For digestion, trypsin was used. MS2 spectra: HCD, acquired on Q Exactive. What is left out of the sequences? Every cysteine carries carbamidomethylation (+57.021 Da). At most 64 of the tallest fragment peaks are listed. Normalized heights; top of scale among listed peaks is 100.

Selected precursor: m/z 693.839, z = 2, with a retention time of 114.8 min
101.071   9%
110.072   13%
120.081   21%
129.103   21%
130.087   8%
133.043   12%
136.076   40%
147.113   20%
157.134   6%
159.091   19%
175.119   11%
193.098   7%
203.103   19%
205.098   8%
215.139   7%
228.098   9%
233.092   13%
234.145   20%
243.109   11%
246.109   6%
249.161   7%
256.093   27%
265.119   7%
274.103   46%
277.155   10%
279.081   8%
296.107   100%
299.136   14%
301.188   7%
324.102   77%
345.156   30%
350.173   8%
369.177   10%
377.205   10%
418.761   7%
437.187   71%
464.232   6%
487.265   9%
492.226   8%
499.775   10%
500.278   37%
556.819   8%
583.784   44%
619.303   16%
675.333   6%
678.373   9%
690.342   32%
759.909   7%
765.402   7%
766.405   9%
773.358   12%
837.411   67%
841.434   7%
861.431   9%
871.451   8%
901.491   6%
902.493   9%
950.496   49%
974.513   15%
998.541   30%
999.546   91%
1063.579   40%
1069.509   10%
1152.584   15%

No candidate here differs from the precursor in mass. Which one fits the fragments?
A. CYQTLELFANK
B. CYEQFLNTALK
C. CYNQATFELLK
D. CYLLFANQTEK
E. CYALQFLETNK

D; CYLLFANQTEK. Looking at matched b and y ions, we get 3 for A, 3 for B, 3 for C, 9 for D and 3 for E.

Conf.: high
Annotation: imm(Q) = 101.07 | imm(F) = 120.08 | y1-H2O = 129.10 | y1-NH3 = 130.09 | a1 = 133.04 | imm(Y) = 136.08 | y1 = 147.11 | internal NQ = 243.11 | internal YL-CO = 249.16 | internal YL = 277.16 | a2 = 296.11 | b2 = 324.10 | y3 = 377.21 | b3 = 437.19 | y5 = 619.30 | y6 = 690.34 | y7 = 837.41 | y8 = 950.50 | y9 = 1063.58